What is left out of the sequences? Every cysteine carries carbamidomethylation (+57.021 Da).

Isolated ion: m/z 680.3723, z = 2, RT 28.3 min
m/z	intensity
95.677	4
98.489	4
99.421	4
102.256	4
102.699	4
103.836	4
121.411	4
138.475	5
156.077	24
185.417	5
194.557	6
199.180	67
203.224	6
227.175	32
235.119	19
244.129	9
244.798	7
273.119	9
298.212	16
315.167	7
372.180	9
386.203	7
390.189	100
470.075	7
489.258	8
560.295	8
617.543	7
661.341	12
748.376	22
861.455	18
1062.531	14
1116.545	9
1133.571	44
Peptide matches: {"IIASNLSTAVPHH": "almost certain"}
Modifications: none; Precursor error: -0.4 ppm; Explained intensity: 84%; Bonds covered: 9 of 12; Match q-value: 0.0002; Specificity: one end was not made by the enzyme
Peak assignments: y1 156.08; a2 199.18; b2 227.18; int PH 235.12; int ASN 273.12; b3 298.21; int SNL 315.17; y3-H2O 372.18; int IASN 386.20; y3 390.19; y4 489.26; y5 560.30; y6 661.34; y7 748.38; y8 861.46; y10 1062.53; y11-NH3 1116.55; y11 1133.57

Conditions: Taxonomy: Prevotella intermedia ATCC 25611 = DSM 20706. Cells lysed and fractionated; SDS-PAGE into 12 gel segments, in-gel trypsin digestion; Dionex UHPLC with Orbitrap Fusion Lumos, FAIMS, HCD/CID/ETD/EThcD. The sample: strain: ATCC 25611. Proteolytic enzyme: trypsin. Acquisition instrument: Orbitrap Fusion Lumos.